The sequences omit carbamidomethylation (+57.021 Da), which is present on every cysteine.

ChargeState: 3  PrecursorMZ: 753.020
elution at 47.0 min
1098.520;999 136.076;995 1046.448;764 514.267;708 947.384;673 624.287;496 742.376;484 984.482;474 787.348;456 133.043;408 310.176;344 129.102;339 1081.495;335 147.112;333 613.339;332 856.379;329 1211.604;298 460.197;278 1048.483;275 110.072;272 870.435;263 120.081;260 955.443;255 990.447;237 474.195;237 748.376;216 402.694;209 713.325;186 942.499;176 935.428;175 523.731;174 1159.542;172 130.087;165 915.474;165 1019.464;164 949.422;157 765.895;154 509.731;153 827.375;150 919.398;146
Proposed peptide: SWHNVYCVINNQEVGFYK
Match probability: 99%
Calculated mass: 2256.0422 Da
Explained intensity: 74%
Bond coverage: 12 of 17
Observed mass: 2256.038 Da
Ions assigned: immonium H = 110.072, immonium F = 120.081, y1-H2O = 129.102, y1-NH3 = 130.087, immonium C(cam) = 133.043, immonium Y = 136.076, y1 = 147.112, y2 = 310.176, b7^2 = 474.195, y4 = 514.267, b8^2 = 523.731, y5 = 613.339, b5 = 624.287, y6 = 742.376, b6 = 787.348, y7 = 870.435, b7 = 947.384, y8 = 984.482, b8 = 1046.448, y9-NH3 = 1081.495, y9 = 1098.520, b9 = 1159.542, y10 = 1211.604

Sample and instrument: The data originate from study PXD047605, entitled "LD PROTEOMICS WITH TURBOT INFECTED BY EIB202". Organism: Scophthalmus maximus. Recorded for this sample: material: liver lipid droplets; time: 48 hours post-injection; treatment: PBS injection (control). The proteins underwent trypsin digestion. Setup: Q Exactive HF, HCD.